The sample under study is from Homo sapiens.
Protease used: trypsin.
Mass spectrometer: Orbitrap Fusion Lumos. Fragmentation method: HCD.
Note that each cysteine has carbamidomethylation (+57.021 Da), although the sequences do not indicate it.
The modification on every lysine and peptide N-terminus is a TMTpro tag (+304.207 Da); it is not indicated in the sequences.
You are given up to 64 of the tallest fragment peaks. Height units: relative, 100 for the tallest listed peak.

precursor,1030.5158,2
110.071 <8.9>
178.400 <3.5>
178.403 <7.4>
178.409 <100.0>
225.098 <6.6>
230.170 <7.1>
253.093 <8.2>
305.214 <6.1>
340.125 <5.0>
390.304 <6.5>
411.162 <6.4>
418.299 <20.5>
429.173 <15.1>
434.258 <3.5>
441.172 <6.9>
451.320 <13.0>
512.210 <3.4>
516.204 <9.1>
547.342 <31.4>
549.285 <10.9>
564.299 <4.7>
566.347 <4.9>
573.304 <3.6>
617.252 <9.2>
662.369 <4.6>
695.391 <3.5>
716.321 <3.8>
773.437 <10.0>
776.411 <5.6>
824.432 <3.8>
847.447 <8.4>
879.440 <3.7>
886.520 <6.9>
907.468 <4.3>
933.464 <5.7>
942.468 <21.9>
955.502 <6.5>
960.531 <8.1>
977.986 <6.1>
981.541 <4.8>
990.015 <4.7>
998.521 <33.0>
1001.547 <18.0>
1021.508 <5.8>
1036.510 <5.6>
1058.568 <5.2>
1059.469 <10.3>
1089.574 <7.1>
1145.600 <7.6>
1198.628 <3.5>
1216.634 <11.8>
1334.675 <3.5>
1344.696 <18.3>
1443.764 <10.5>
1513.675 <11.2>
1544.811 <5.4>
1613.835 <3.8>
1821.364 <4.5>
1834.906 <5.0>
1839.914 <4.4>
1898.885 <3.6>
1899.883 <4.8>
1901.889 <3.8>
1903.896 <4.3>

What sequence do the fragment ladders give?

For precursor m/z 1030.5158 and charge 2+: neutral mass 2059.017 Da.

Reading the y ions from the C-terminus, with water plus a proton (19.018) as the start:
y? 429.173: +410.155 = a gap (residues unknown)
y? 516.204: +87.031 = S
y? 617.252: +101.048 = T
y? 716.321: +99.069 = V
y? 1059.469: +343.148 = a gap (residues unknown)
y? 1513.675: +454.206 = a gap (residues unknown)
MH+ exceeds the last y ion by 546.35, corresponding to perhaps E + L/I, after taking off the terminal +304.21 (order unknown)

Series: b; read from: N-terminus; start: a proton (1.007):
b1 418.299: +417.292 = L/I with the terminal +304.21
b2 547.342: +129.043 = E
b4 773.437: +226.095 = perhaps E + P (order unknown)
b5 886.520: +113.083 = L/I
b6 1001.547: +115.027 = D
b7 1058.568: +57.021 = G
b8 1145.600: +87.032 = S
b9 1216.634: +71.034 = A
b10 1344.696: +128.062 = Q
b11 1443.764: +99.068 = V
b12 1544.811: +101.047 = T

Together the steps give LE<226.095>LDGSAQVTS<410.155>, with each open stretch written as its mass. Each L may be isoleucine.

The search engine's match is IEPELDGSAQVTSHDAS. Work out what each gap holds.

- PE: calculated 226.095, observed 226.095
- HDAS: calculated 410.155, observed 410.155
The peptide's calculated mass is 2059.003 Da.

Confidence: 90%
Matched peaks: 547.342 b2, 942.468 b15 2+, 418.299 b1, 1344.696 b10, 1001.547 b6, 429.173 y4, 1216.634 b9, 1513.675 y15, 1443.764 b11, 1059.469 y11, 773.437 b4, 617.252 y6, 516.204 y5, 110.071 immonium H, 253.093 HD internal, 1145.600 b8, 441.172 TSHD internal, 886.520 b5, 225.098 SH internal, 390.304 a1, 411.162 y4-H2O, 305.214 intact tag, 977.986 b16 2+, 1021.508 p-H2O 2+, 933.464 b15-H2O 2+, 1544.811 b12, 1058.568 b7, 340.125 SHD internal, 716.321 y7, 1613.835 b13-H2O, 1198.628 b9-H2O